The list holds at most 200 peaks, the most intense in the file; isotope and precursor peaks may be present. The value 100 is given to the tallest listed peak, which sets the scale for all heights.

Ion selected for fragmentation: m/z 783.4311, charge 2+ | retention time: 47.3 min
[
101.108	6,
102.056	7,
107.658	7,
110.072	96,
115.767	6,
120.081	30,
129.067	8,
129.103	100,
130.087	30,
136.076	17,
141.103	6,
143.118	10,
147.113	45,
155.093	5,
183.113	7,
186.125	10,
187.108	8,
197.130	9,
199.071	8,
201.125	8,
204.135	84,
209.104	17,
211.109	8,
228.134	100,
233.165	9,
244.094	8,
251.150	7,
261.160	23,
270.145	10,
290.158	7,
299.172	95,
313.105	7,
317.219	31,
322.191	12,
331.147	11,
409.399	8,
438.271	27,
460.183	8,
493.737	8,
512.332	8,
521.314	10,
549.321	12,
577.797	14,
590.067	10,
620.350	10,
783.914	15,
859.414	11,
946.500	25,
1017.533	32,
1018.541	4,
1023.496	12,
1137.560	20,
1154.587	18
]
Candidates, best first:
#1 INAIHAGLEC(+57.02)GLLGK [99%]
Modifications: carbamidomethylation on C10
Elemental formula: C68H116N20O20S
Theoretical neutral mass: 1564.8395 Da
Mass error: +5.2 ppm
Share of listed intensity explained: 71%
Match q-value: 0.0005
Protein: Cytosol non-specific dipeptidase (TPE_1481, S6A3Z7)
Measured neutral mass: 1564.848 Da
Order taken from the database: I1-N2, G7-L12
Annotated peaks: 101.11 [imm. K], 102.06 [imm. E], 110.07 [imm. H], 129.07 [internal-AG], 129.10 [y(1)-H2O], 130.09 [y(1)-NH3], 147.11 [y(1)], 186.13 [y(2)-H2O], 187.11 [y(2)-NH3], 204.14 [y(2)], 209.10 [internal-HA], 211.11 [b(2)-NH3], 228.13 [b(2)], 251.15 [internal-IH], 299.17 [b(3)], 317.22 [y(3)], 549.32 [b(5)], 577.80 [y(11)++], 620.35 [b(6)], 946.50 [y(9)], 1017.53 [y(10)], 1018.54 [y(10) isotope], 1137.56 [y(11)-NH3], 1154.59 [y(11)]

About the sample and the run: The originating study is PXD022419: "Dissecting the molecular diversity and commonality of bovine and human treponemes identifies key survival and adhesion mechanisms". Sample details: organism: Treponema pedis; material: cell pellet. Digestion was done with trypsin. MS/MS acquired on Q Exactive.